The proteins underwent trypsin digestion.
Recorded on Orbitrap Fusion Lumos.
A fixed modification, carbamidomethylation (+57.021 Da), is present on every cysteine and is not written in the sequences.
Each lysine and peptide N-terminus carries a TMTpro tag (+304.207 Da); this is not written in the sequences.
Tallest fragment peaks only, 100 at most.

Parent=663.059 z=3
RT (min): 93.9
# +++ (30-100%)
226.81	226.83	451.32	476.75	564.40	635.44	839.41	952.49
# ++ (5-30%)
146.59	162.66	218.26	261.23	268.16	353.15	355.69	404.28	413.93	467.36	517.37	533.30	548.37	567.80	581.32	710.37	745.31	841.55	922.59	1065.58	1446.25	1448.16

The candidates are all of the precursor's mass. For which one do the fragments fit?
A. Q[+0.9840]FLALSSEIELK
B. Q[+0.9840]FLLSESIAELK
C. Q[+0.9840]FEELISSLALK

Answer: C
The counts of b and y ions that match are 3 for A, 3 for B and 9 for C.

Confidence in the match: 0.98
Ions assigned:
m/z 451.32: y1
m/z 564.40: y2
m/z 635.44: y3
m/z 922.59: y6
m/z 581.32: b2
m/z 710.37: b3
m/z 839.41: b4
m/z 952.49: b5
m/z 1065.58: b6